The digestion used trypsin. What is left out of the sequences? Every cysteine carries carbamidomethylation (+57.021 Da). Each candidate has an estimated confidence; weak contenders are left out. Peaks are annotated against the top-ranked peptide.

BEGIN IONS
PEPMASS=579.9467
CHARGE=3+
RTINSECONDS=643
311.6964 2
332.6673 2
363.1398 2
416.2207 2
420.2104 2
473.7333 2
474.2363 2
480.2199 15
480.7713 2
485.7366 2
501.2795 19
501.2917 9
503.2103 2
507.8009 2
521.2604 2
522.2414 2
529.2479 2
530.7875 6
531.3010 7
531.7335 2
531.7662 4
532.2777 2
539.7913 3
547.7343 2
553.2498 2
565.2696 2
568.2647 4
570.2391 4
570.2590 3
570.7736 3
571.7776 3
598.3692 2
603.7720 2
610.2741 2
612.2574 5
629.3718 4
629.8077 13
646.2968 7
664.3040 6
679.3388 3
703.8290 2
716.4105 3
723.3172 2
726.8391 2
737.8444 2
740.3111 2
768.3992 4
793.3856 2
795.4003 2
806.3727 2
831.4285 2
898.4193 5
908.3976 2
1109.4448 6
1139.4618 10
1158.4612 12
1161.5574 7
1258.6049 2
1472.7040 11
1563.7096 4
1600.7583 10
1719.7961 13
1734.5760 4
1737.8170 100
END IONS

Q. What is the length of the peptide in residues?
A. The peptide is 15 residues long.

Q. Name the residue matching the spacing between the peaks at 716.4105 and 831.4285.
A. The spacing comes out at 115.0180. That corresponds to aspartate (D), residue mass 115.0269.

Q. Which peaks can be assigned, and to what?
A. 501.2795 y4 | 629.3718 y5 | 716.4105 y6 | 831.4285 y7 | 416.2207 y7²⁺ | 473.7333 y8²⁺ | 1161.5574 y10 | 1258.6049 y11 | 629.8077 y11²⁺ | 679.3388 y12²⁺ | 1472.7040 y13 | 1600.7583 y14 | 480.2199 b4 | 664.3040 b6 | 1109.4448 b10 | 1563.7096 b14 | 529.2479 y9-NH3²⁺ | 363.1398 b3-H2O | 646.2968 b6-H2O | 610.2741 b11-H2O²⁺ | 1737.8170 p | 474.2363 y8²⁺ M+1

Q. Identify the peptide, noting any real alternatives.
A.
1. HQDVPSQDDSKPTQR	99%